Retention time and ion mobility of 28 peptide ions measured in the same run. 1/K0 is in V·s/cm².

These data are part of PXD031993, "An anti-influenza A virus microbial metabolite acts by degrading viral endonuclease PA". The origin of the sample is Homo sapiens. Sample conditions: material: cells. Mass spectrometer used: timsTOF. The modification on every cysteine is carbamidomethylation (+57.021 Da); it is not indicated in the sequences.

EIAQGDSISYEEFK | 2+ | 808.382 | 43.1 min | 1.064
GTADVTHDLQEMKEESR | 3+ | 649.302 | 30.7 min | 0.902
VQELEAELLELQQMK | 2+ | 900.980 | 77.6 min | 1.128
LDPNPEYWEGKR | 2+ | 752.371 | 34.5 min | 1.027
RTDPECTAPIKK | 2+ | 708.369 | 7.6 min | 0.991
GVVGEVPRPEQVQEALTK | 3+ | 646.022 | 47.6 min | 0.865
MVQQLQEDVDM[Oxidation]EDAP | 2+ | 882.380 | 43.6 min | 1.115
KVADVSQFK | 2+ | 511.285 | 14.9 min | 0.853
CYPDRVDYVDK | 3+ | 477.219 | 21.2 min | 0.800
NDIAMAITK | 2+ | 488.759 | 31.7 min | 0.817
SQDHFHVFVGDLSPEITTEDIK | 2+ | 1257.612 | 62.4 min | 1.350
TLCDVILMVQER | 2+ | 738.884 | 72.8 min | 1.020
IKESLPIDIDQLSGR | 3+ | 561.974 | 57.9 min | 0.807
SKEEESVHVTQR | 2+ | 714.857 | 7.3 min | 1.030
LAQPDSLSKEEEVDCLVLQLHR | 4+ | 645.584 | 59.9 min | 0.906
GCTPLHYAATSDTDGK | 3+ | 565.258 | 18.3 min | 0.798
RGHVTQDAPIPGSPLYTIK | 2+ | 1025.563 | 40.0 min | 1.209
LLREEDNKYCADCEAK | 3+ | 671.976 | 12.0 min | 0.942
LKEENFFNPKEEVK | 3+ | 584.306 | 27.6 min | 0.882
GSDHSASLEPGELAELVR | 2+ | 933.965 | 58.7 min | 1.152
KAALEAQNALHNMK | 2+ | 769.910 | 17.4 min | 1.114
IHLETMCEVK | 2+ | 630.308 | 27.6 min | 0.950
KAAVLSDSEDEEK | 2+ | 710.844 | 9.1 min | 1.019
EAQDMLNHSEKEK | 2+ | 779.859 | 8.1 min | 1.049
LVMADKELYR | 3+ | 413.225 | 28.8 min | 0.762
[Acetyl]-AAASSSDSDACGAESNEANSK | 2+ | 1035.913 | 11.2 min | 1.205
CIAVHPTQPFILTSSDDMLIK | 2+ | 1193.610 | 71.1 min | 1.321
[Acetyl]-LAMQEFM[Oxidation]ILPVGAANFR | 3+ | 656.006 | 73.6 min | 0.952